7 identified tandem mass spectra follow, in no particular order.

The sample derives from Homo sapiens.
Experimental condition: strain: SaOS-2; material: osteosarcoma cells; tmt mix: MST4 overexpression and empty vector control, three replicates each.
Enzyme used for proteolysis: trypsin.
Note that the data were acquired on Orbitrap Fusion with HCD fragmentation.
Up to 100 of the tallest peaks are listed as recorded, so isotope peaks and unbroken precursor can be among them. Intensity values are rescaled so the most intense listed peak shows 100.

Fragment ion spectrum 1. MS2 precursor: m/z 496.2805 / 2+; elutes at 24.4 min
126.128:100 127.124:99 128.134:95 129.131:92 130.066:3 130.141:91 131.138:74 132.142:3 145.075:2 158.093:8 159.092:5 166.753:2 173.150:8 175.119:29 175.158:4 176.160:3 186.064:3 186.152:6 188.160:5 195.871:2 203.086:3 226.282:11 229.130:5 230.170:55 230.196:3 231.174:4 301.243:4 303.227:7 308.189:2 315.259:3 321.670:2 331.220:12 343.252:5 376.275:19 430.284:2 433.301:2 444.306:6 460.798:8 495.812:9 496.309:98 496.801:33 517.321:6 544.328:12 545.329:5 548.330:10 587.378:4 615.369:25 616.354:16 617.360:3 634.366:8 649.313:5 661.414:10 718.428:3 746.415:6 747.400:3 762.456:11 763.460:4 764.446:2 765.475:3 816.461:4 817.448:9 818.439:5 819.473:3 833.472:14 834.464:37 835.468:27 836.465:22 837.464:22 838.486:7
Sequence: (+229.16)-LSNAMAR
Confidence: very likely
Could also be: -
Modifications: a TMT 6/10/11-plex tag on the N-terminus; Monoisotopic mass: 990.5483 Da; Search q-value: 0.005; Neutral mass: 990.546 Da; Residues the ladder does not order: none
Peaks accounted for:
175.119 → y1
649.313 → y6
343.252 → b1
430.284 → b2
544.328 → b3
615.369 → b4
746.415 → b5
817.448 → b6
158.093 → y1-NH3
229.130 → y2-NH3
315.259 → a1
230.170 → intact tag
126.128 → reporter ion
127.124 → reporter ion
128.134 → reporter ion
129.131 → reporter ion
130.141 → reporter ion
131.138 → reporter ion
132.142 → reporter ion isotope
231.174 → intact tag isotope
545.329 → b3 isotope

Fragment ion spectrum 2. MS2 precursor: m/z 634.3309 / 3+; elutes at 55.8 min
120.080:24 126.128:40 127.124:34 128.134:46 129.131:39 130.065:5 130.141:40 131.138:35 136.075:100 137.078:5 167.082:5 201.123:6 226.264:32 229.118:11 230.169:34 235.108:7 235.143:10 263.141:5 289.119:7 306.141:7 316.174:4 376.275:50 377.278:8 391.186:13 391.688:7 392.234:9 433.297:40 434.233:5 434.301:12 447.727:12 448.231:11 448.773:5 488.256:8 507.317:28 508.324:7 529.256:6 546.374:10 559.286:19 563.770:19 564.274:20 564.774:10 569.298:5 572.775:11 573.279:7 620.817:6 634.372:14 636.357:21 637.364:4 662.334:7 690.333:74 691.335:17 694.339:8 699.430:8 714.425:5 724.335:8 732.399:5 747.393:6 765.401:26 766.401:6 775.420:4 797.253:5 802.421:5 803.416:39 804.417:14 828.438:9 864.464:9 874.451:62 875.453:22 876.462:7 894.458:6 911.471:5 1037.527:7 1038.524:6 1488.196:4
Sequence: (+229.16)-EEAMIAYVEEMK(+229.16)
Confidence: near certain
Could also be: -
Modifications: a TMT 6/10/11-plex tag on the N-terminus and a TMT 6/10/11-plex tag on K12; Monoisotopic mass: 1899.9728 Da; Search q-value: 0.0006; Neutral mass: 1899.971 Da; Residues the ladder does not order: E1-E2
Peaks accounted for:
376.275 → y1
507.317 → y2
636.357 → y3
765.401 → y4
864.464 → y5
488.256 → b2
559.286 → b3
690.333 → b4
803.416 → b5
874.451 → b6
1037.527 → b7
747.393 → y4-H2O
662.334 → a4
775.420 → a5
201.123 → internal-VE-CO
229.118 → internal-VE
235.108 → internal-AY
136.075 → imm. Y
230.169 → intact tag
126.128 → reporter ion
127.124 → reporter ion
128.134 → reporter ion
129.131 → reporter ion
130.141 → reporter ion
131.138 → reporter ion
137.078 → imm. Y isotope
377.278 → y1 isotope
508.324 → y2 isotope
637.364 → y3 isotope
691.335 → b4 isotope
766.401 → y4 isotope
804.417 → b5 isotope
875.453 → b6 isotope
876.462 → b6 2nd isotope
1038.524 → b7 isotope

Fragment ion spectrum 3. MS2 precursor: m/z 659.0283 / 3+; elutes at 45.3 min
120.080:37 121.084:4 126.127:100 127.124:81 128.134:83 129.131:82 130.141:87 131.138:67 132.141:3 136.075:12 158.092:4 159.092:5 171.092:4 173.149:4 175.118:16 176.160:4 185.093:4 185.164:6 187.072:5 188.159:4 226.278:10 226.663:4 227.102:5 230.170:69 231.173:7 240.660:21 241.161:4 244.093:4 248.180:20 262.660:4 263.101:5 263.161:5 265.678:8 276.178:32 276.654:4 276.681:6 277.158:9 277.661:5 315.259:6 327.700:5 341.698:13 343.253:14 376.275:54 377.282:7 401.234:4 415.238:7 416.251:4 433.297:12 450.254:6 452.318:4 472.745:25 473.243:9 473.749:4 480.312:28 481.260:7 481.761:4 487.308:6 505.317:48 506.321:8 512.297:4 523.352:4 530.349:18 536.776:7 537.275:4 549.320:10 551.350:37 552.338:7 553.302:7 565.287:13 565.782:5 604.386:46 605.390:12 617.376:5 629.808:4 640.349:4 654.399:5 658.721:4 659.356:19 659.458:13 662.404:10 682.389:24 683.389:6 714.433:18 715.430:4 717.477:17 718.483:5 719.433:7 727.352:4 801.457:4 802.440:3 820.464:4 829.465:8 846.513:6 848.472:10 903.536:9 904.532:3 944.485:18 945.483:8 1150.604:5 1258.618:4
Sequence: (+229.16)-LHAMFDQGEIVEK(+229.16)
Confidence: near certain
Could also be: -
Modifications: a TMT 6/10/11-plex tag on the N-terminus and a TMT 6/10/11-plex tag on K13; Monoisotopic mass: 1974.0650 Da; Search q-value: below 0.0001; Neutral mass: 1974.063 Da; Residues the ladder does not order: none
Peaks accounted for:
376.275 → y1
505.317 → y2
604.386 → y3
717.477 → y4
846.513 → y5
903.536 → y6
343.253 → b1
480.312 → b2
240.660 → b2 2+
551.350 → b3
276.178 → b3 2+
682.389 → b4
341.698 → b4 2+
829.465 → b5
944.485 → b6
472.745 → b6 2+
536.776 → b7 2+
565.287 → b8 2+
1258.618 → b9
629.808 → b9 2+
487.308 → y2-H2O
315.259 → a1
452.318 → a2
523.352 → a3
654.399 → a4
187.072 → internal-GE
244.093 → internal-DQ
263.101 → internal-FD
120.080 → imm. F
230.170 → intact tag
126.127 → reporter ion
127.124 → reporter ion
128.134 → reporter ion
129.131 → reporter ion
130.141 → reporter ion
131.138 → reporter ion
121.084 → imm. F isotope
132.141 → reporter ion isotope
231.173 → intact tag isotope
241.161 → b2 2+ isotope
276.681 → b3 2+ isotope
377.282 → y1 isotope
473.243 → b6 2+ isotope
473.749 → b6 2+ 2nd isotope
506.321 → y2 isotope
537.275 → b7 2+ isotope
605.390 → y3 isotope
683.389 → b4 isotope
718.483 → y4 isotope
945.483 → b6 isotope

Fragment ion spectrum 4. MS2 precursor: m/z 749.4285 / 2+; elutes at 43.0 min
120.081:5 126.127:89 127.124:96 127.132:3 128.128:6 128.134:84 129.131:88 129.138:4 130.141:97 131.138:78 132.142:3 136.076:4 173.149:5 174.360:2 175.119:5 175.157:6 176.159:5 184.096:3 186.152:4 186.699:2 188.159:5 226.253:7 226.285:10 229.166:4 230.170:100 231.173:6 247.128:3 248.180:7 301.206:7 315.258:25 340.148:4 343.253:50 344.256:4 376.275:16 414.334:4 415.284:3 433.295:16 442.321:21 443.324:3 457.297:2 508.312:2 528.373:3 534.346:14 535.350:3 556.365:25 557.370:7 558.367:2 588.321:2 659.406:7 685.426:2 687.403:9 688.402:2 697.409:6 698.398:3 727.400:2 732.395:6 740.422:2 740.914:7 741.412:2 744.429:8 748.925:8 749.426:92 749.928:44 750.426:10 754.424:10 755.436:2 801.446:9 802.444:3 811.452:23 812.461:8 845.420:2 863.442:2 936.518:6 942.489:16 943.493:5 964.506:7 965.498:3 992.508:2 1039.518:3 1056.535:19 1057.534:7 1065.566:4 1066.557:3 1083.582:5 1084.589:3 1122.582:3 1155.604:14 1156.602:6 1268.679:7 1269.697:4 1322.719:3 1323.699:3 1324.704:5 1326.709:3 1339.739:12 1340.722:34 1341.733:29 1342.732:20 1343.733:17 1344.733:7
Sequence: (+229.16)-LVNMGGYTGK(+229.16)
Confidence: near certain
Could also be: -
Modifications: a TMT 6/10/11-plex tag on the N-terminus and a TMT 6/10/11-plex tag on K10; Monoisotopic mass: 1496.8427 Da; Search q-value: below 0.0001; Neutral mass: 1496.842 Da; Residues the ladder does not order: none
Peaks accounted for:
376.275 → y1
433.295 → y2
534.346 → y3
697.409 → y4
754.424 → y5
811.452 → y6
942.489 → y7
1056.535 → y8
1155.604 → y9
343.253 → b1
442.321 → b2
556.365 → b3
687.403 → b4
744.429 → b5
801.446 → b6
964.506 → b7
1065.566 → b8
1122.582 → b9
415.284 → y2-H2O
1039.518 → y8-NH3
727.400 → b5-NH3
315.258 → a1
414.334 → a2
528.373 → a3
659.406 → a4
936.518 → a7
740.422 → prec-H2O 2+
740.914 → prec-NH3 2+
749.426 → prec 2+
136.076 → imm. Y
230.170 → intact tag
126.127 → reporter ion
127.124 → reporter ion
127.132 → reporter ion
128.128 → reporter ion
128.134 → reporter ion
129.131 → reporter ion
129.138 → reporter ion
130.141 → reporter ion
131.138 → reporter ion
132.142 → reporter ion isotope
231.173 → intact tag isotope
344.256 → b1 isotope
443.324 → b2 isotope
535.350 → y3 isotope
557.370 → b3 isotope
688.402 → b4 isotope
741.412 → prec-NH3 2+ isotope
749.928 → prec 2+ isotope
750.426 → prec 2+ 2nd isotope
802.444 → b6 isotope
812.461 → y6 isotope
943.493 → y7 isotope
1057.534 → y8 isotope
1156.602 → y9 isotope

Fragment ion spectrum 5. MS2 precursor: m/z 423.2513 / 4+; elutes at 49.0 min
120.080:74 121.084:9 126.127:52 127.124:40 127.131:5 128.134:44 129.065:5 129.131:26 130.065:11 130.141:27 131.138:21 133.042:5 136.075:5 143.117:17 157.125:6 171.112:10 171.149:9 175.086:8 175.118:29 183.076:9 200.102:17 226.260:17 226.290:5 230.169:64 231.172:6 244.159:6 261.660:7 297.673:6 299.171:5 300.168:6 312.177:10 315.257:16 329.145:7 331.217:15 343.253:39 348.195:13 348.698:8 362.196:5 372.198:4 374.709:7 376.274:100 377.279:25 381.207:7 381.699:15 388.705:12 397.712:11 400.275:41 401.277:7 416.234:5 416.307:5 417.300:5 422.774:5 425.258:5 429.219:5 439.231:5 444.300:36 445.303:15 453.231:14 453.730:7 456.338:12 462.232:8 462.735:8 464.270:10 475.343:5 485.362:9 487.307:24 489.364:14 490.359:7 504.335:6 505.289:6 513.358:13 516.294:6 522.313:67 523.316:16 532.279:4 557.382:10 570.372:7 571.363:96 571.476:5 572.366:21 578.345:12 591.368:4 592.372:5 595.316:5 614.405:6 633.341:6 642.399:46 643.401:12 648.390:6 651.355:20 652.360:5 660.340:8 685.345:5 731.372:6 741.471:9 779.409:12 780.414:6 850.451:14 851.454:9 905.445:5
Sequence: (+229.16)-ILDAVVAQEPLHR
Confidence: near certain
Could also be: -
Modifications: a TMT 6/10/11-plex tag on the N-terminus; Monoisotopic mass: 1688.9776 Da; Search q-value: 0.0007; Neutral mass: 1688.976 Da; Residues the ladder does not order: none
Peaks accounted for:
175.118 → y1
312.177 → y2
425.258 → y3
522.313 → y4
261.660 → y4 2+
651.355 → y5
779.409 → y6
850.451 → y7
343.253 → b1
456.338 → b2
571.363 → b3
642.399 → b4
741.471 → b5
505.289 → y4-NH3
633.341 → y5-H2O
381.207 → y6-H2O 2+
381.699 → y6-NH3 2+
315.257 → a1
614.405 → a4
299.171 → internal-VAQ
329.145 → internal-AQE
230.169 → intact tag
126.127 → reporter ion
127.124 → reporter ion
127.131 → reporter ion
128.134 → reporter ion
129.131 → reporter ion
130.141 → reporter ion
131.138 → reporter ion
231.172 → intact tag isotope
523.316 → y4 isotope
572.366 → b3 isotope
643.401 → b4 isotope
652.360 → y5 isotope
780.414 → y6 isotope
851.454 → y7 isotope

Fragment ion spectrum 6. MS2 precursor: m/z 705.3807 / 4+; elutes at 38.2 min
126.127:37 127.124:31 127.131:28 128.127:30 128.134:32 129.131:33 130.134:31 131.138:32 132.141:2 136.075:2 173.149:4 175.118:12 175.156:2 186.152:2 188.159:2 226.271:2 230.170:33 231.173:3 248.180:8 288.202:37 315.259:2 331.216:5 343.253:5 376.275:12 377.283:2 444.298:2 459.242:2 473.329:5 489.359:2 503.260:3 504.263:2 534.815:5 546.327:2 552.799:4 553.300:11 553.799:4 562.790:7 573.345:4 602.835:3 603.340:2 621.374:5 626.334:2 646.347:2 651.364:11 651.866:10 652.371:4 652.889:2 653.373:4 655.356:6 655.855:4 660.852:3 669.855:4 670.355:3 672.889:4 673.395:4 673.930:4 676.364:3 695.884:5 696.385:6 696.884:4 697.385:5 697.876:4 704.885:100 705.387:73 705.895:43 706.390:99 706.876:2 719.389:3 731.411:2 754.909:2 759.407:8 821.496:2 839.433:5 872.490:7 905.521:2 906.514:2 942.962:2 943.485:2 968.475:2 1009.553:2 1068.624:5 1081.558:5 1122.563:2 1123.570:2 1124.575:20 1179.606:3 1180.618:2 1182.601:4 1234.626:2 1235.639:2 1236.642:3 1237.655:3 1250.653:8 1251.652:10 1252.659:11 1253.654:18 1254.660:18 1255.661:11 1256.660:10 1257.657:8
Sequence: (+229.16)-K(+229.16)GSSSSVC(+57.02)SVASSSDISLGSTK(+229.16)
Confidence: very likely
Could also be: -
Modifications: a TMT 6/10/11-plex tag on the N-terminus, a TMT 6/10/11-plex tag on K1, carbamidomethylation on C8 and a TMT 6/10/11-plex tag on K22; Monoisotopic mass: 2817.4998 Da; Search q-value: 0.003; Neutral mass: 2817.494 Da; Residues the ladder does not order: K1-V7, S12-D15, S17-L18, G19-T21
Peaks accounted for:
376.275 → y1
621.374 → y4
821.496 → y6
546.327 → b7 2+
626.334 → b8 2+
669.855 → b9 2+
719.389 → b10 2+
754.909 → b11 2+
942.962 → b15 2+
660.852 → b9-H2O 2+
230.170 → intact tag
126.127 → reporter ion
127.124 → reporter ion
127.131 → reporter ion
128.127 → reporter ion
128.134 → reporter ion
129.131 → reporter ion
130.134 → reporter ion
131.138 → reporter ion
132.141 → reporter ion isotope
231.173 → intact tag isotope
670.355 → b9 2+ isotope

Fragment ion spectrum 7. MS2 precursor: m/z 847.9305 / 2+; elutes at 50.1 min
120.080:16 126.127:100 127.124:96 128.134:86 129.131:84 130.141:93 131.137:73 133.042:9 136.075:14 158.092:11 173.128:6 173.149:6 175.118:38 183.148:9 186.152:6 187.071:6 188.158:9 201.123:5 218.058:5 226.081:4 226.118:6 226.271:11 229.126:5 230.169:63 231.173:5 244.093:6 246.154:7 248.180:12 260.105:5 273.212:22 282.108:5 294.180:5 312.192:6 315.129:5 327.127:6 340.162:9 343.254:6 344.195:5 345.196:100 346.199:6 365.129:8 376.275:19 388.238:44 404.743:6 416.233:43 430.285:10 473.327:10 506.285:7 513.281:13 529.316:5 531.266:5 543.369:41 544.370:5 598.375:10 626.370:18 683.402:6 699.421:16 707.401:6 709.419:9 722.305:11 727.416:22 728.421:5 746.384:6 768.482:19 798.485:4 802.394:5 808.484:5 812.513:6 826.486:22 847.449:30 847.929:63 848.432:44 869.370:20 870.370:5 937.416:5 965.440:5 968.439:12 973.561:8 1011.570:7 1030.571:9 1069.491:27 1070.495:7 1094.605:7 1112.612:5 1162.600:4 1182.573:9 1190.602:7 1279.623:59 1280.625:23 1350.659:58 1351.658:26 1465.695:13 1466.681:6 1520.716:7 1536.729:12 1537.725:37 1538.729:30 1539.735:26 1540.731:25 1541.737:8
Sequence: (+229.16)-DAPITVFGC(+57.02)MQAR
Confidence: near certain
Could also be: -
Modifications: a TMT 6/10/11-plex tag on the N-terminus and carbamidomethylation on C9; Monoisotopic mass: 1693.8483 Da; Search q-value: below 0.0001; Neutral mass: 1693.846 Da; Residues the ladder does not order: M10-Q11
Peaks accounted for:
175.118 → y1
246.154 → y2
722.305 → y6
869.370 → y7
968.439 → y8
1069.491 → y9
1182.573 → y10
1279.623 → y11
1350.659 → y12
345.196 → b1
416.233 → b2
513.281 → b3
626.370 → b4
727.416 → b5
826.486 → b6
973.561 → b7
1030.571 → b8
1190.602 → b9
158.092 → y1-NH3
229.126 → y2-NH3
388.238 → a2
598.375 → a4
699.421 → a5
798.485 → a6
847.929 → prec 2+
173.128 → internal-TV-CO
201.123 → internal-TV
218.058 → internal-GC(+57.02)
260.105 → internal-MQ
294.180 → internal-PIT-H2O
312.192 → internal-PIT
365.129 → internal-FGC(+57.02)
120.080 → imm. F
133.042 → imm. C(cam)
230.169 → intact tag
126.127 → reporter ion
127.124 → reporter ion
128.134 → reporter ion
129.131 → reporter ion
130.141 → reporter ion
131.137 → reporter ion
231.173 → intact tag isotope
346.199 → b1 isotope
728.421 → b5 isotope
848.432 → prec 2+ isotope
870.370 → y7 isotope
1070.495 → y9 isotope
1280.625 → y11 isotope
1351.658 → y12 isotope